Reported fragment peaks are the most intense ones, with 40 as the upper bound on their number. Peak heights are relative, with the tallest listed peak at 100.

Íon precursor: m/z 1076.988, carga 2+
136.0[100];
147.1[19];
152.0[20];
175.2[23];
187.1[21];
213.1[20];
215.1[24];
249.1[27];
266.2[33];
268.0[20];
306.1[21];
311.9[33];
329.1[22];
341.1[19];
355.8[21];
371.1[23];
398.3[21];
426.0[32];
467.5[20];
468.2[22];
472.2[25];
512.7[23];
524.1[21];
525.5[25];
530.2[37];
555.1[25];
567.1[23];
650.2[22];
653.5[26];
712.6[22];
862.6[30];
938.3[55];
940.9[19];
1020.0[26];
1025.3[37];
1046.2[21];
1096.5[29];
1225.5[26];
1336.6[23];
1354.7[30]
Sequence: unassigned

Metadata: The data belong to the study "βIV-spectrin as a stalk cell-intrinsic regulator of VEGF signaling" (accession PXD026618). The origin of the sample is Mus musculus. Conditions of this sample: material: endothelial cells; extract: phosphopeptide enrichment, TiO2. Spectra from Orbitrap Fusion Lumos. The fragment scans are low resolution (about ±0.5 m/z).